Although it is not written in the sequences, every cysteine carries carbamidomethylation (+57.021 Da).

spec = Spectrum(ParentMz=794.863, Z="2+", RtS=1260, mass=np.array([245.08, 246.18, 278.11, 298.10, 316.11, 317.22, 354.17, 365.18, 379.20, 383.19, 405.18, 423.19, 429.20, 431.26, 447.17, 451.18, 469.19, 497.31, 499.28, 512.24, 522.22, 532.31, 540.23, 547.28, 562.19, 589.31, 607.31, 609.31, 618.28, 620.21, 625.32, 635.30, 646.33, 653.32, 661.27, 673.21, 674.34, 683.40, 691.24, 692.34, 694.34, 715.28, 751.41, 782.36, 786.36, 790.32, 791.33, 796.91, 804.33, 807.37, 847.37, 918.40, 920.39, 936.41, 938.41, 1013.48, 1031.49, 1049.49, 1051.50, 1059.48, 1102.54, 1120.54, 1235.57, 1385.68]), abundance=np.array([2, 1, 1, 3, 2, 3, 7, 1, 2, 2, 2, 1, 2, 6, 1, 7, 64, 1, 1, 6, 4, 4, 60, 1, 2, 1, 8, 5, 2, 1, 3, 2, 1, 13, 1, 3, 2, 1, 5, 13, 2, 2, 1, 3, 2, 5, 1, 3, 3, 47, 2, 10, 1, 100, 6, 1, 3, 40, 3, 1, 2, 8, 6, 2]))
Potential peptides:
- (-17.03)-QLEDAIEDCTNAVK 0.99
Modifications: cyclisation to pyroglutamate on the N-terminus | Intensity explained: 83% | Bonds covered: 10 of 13 | Protein match: DnaJ homolog subfamily C member 7 (Dnajc7, Q9QYI3) | Protein's organism: Mus musculus | Order not fixed by the main ion series: Q1-E3, V13-K14
What each peak is: internal ED at 245.08, y(2) at 246.18, internal EDA-H2O at 298.10, internal EDA at 316.11, y(3) at 317.22, b(3) at 354.17, internal LEDA at 429.20, y(4) at 431.26, b(4)-H2O at 451.18, b(4) at 469.19, a(5) at 512.24, b(5)-H2O at 522.22, y(5) at 532.31, b(5) at 540.23, y(11) 2+ at 618.28, a(6) at 625.32, b(6)-H2O at 635.30, b(6) at 653.32, y(6) at 692.34, b(7) at 782.36, y(7) at 807.37, y(8)-H2O at 918.40, y(8) at 936.41, y(9)-H2O at 1031.49, y(9) at 1049.49, y(10) at 1120.54, y(11) at 1235.57

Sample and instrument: Sampled organism(s): Mus musculus. Conditions of this sample: extract: BONCAT-labelled protein enrichment (DBCO beads). Peptides were generated by digestion with trypsin. Recorded on timsTOF Pro.